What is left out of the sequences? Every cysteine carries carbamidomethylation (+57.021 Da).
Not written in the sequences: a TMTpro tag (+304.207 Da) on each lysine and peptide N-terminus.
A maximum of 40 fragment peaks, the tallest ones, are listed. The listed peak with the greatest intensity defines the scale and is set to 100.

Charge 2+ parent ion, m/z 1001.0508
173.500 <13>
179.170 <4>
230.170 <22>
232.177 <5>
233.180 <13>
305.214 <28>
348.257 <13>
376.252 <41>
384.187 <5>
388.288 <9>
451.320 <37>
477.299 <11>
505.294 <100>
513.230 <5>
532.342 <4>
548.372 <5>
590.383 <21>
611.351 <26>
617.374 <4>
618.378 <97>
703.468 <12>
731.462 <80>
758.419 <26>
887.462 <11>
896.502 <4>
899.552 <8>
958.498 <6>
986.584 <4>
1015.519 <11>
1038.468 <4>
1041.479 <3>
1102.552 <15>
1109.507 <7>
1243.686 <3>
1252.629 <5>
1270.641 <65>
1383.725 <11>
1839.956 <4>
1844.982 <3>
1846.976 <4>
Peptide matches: {"AEILPASGAEFCK": "99%"}
Modifications: only the fixed ones; Chemical formula: C77[13C]14H147N17[15N]4O26S; Calculated monoisotopic mass: 2000.0898 Da; Mass error: -1.4 ppm; Matched intensity: 85%; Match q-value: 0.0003; Species: Rattus norvegicus; Stretches of unproven order: P5-A6
Peak identities: y1 at 451.320; y2 at 611.351; y3 at 758.419; y4 at 887.462; y5 at 958.498; y6 at 1015.519; y7 at 1102.552; y9 at 1270.641; y10 at 1383.725; b1 at 376.252; b2 at 505.294; b3 at 618.378; b4 at 731.462; b6 at 899.552; b7 at 986.584; b10 at 1243.686; y9-H2O at 1252.629; a1 at 348.257; a2 at 477.299; a3 at 590.383; a4 at 703.468; int(PASGA) at 384.187; int(PASGAE) at 513.230; intact tag at 305.214

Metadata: The sample under study is from Rattus norvegicus. The sample: material: whole brain. Protease used: trypsin. Which instrument and fragmentation? Orbitrap Fusion and HCD.